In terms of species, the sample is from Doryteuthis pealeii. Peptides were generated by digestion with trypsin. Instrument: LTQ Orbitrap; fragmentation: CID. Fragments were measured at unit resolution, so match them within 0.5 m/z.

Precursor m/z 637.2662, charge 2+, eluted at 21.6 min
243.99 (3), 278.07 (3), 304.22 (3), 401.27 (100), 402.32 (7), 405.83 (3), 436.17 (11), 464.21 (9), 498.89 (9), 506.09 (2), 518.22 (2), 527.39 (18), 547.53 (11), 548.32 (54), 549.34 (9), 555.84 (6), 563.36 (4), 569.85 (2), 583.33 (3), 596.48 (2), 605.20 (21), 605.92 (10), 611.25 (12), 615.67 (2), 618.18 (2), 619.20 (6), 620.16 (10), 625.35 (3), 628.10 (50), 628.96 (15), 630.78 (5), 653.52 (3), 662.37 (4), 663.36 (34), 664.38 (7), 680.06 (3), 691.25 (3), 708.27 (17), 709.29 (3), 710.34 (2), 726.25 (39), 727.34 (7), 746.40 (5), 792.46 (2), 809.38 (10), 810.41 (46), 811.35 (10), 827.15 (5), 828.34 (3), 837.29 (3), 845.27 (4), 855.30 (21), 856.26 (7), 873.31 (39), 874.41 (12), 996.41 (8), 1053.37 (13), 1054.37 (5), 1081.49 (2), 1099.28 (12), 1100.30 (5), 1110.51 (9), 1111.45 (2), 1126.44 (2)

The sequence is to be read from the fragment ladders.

The precursor ion (m/z 637.2662, charge 2+) has a neutral mass of 1272.518 Da.

Take water plus a proton (19.018) as the start and read the y series from the C-terminus:
y2 304.22: +285.20 = possibly E + R, or V + W
y3 401.27: +97.05 = P
y4 548.32: +147.05 = F
y5 663.36: +115.04 = D
y6 810.41: +147.05 = perhaps F, or M(+15.99)
y7 996.41: +186.00 = W
y8 1053.37: +56.96 = G
y9 1110.51: +57.14 = G
MH+ - last y ion: 163.02 = Y

b series, read from the N-terminus, beginning at a proton (1.007):
b? 278.07: +277.06 = possibly N + Y
b? 464.21: +186.14 = W
b? 611.25: +147.04 = perhaps F, or M(+15.99)
b? 726.25: +115.00 = D
b? 873.31: +147.06 = F
End of the b ladder to MH+ - H2O: 382.20 = an open gap

Partial sequence: YGGW{147.04}DFP{285.20}.

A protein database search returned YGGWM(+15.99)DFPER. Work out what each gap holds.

147.04 = M(+15.99) (calculated 147.035)
285.20 = ER (calculated 285.144)
The whole peptide comes to 1272.523 Da, against 1272.518 measured.

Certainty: secure
Ion assignments: y2 = 304.22, y3 = 401.27, y4 = 548.32, y5 = 663.36, y6 = 810.41, y6++ = 405.83, y7 = 996.41, y7++ = 498.89, y8 = 1053.37, y8++ = 527.39, y9 = 1110.51, y9++ = 555.84, b3 = 278.07, b4 = 464.21, b5 = 611.25, b6 = 726.25, b7 = 873.31, b6-H2O = 708.27, b7-H2O = 855.30, b9-H2O = 1081.49, a4 = 436.17, precursor-H2O++ = 628.10, y3 iso1 = 402.32, y4 iso1 = 549.34, y5 iso1 = 664.38, b6-H2O iso1 = 709.29, b6 iso1 = 727.34, y6 iso1 = 811.35, b7-H2O iso1 = 856.26, b7 iso1 = 874.41, y8 iso1 = 1054.37, y9 iso1 = 1111.45